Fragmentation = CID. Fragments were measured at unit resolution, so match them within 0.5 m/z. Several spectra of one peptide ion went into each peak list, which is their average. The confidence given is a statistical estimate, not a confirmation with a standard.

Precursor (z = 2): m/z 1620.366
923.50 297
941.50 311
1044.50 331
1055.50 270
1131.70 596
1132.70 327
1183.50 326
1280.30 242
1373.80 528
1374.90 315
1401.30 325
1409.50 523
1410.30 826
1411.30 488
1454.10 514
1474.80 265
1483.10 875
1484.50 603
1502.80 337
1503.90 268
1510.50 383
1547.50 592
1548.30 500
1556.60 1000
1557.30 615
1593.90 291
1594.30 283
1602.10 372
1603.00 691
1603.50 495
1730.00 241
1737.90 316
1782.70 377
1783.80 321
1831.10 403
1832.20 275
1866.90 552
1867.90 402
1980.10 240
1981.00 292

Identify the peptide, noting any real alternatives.
GYLSPYFINKPETGAVELESPFILLADKK
Reliability: firm
Not ruled out: nothing close

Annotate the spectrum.
923.50 b(8)-18 | 941.50 b(8) | 1044.50 y(9) | 1055.50 b(9) | 1131.70 y(10) | 1132.70 y(10) M+1 | 1183.50 b(10) | 1280.30 y(23)(2+) | 1373.80 y(12) | 1374.90 y(12) M+1 | 1409.50 b(12) | 1410.30 y(25)(2+) | 1454.10 y(26)(2+) | 1502.80 y(13) | 1503.90 y(13) M+1 | 1510.50 y(27)(2+) or b(13) | 1547.50 b(28)(2+) | 1602.10 y(14) | 1730.00 y(16) | 1737.90 b(16) | 1831.10 y(17) | 1832.20 y(17) M+1 | 1866.90 b(17) | 1867.90 b(17) M+1 | 1980.10 b(18) | 1981.00 b(18) M+1

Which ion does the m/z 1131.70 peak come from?
m/z 1131.70 is y(10): the last 10 residues (SPFILLADKK), charge 1+.

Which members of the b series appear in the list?
b8, b9, b10, b12, b16, b17, b18 and b28.

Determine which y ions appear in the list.
y9, y10, y12, y13, y14, y16, y17, y23, y25 and y26.